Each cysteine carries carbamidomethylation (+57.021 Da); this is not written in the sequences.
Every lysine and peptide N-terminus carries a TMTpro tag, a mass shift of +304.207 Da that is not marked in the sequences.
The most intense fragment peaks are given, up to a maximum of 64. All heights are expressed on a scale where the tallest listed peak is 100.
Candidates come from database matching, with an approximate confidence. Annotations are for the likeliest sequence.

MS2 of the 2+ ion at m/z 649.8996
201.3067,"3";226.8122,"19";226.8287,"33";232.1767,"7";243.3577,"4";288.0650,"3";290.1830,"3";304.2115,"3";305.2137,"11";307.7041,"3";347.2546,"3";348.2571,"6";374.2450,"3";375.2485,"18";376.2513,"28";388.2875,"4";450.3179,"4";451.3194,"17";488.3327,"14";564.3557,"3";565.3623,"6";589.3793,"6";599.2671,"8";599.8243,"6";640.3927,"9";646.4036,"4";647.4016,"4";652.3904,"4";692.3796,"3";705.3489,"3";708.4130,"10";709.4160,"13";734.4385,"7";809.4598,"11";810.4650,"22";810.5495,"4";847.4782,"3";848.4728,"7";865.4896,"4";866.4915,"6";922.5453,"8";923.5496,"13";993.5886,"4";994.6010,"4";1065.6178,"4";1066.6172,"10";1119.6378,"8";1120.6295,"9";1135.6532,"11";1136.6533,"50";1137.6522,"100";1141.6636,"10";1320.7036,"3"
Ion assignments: y1 451.32; y2 565.36; y3 652.39; y4 709.42; y5 810.47; y6 923.55; b1 376.25; b4 647.40; b5 734.44; b6 848.47; y4-NH3 692.38; a1 348.26; cleaved tag 305.21
Suggested sequence: AITGSNK [firm, 99%]
Error: -0.3 ppm
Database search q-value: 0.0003
Observed mass: 1297.785 Da
Order taken from the database: none

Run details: enzyme=trypsin. Measured on Orbitrap Fusion Lumos.